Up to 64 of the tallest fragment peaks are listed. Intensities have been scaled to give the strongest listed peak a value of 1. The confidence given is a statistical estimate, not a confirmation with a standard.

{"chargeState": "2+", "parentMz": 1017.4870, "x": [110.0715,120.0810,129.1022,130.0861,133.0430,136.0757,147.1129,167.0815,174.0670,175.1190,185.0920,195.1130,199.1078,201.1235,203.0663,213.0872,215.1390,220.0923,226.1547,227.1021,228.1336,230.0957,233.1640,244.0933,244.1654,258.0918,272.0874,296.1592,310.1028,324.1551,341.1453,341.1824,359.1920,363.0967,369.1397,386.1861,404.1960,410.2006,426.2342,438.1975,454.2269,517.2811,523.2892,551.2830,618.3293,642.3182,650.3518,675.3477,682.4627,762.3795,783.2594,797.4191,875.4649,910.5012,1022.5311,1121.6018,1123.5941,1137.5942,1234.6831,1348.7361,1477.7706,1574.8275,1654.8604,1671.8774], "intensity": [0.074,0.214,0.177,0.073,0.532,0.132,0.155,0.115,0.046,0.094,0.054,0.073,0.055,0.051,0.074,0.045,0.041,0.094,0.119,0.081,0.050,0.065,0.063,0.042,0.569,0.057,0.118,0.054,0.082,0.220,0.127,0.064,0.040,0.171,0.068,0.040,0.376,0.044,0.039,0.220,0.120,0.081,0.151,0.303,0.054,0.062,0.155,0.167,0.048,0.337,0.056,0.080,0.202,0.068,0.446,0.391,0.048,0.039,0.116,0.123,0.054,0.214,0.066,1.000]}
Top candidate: SDC(+57.02)PPENIVFLSGTLC(+57.02)PK [0.99]
PTMs: carbamidomethylation on C3 and carbamidomethylation on C16
Molecular formula: C88H140N22O29S2
Theoretical neutral mass: 2032.9598 Da
Matched intensity: 82%
Backbone bonds with an ion: 16 of 17
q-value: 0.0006
Neutral mass: 2032.959 Da
Residues whose order the peaks leave open: S1-D2
Peak labels:
- 120.0810: immonium F
- 129.1022: y1-H2O
- 130.0861: y1-NH3
- 133.0430: immonium C(cam)
- 147.1129: y1
- 195.1130: int. PP
- 199.1078: int. PE-CO
- 201.1235: int. LS
- 203.0663: b2
- 215.1390: int. TL
- 226.1547: y2-H2O
- 227.1021: int. PE
- 228.1336: int. NI
- 230.0957: int. C(+57.02)P-CO
- 244.0933: int. EN
- 244.1654: y2
- 258.0918: int. C(+57.02)P
- 324.1551: int. PPE
- 341.1453: int. PEN
- 359.1920: int. LSGT
- 363.0967: b3
- 386.1861: y3-H2O
- 404.1960: y3
- 438.1975: int. PPEN
- 454.2269: int. PENI
- 517.2811: y4
- 551.2830: int. PPENI
- 618.3293: y5
- 650.3518: int. PPENIV
- 675.3477: y6
- 762.3795: y7
- 783.2594: b7-NH3
- 875.4649: y8
- 1022.5311: y9
- 1121.6018: y10
- 1234.6831: y11
- 1348.7361: y12
- 1477.7706: y13
- 1574.8275: y14
- 1654.8604: y15-NH3
- 1671.8774: y15

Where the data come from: The study covers Spodoptera frugiperda and Trichoplusia ni. Conditions of this sample: strain: Sf21; material: cells; extract: tryptic peptides, high pH reversed-phase prefractionated; method: MaxQuant Andromeda peak list, HCD FTMS. Cleaved with trypsin. The software merged each recognised isotope cluster into one peak at charge 1.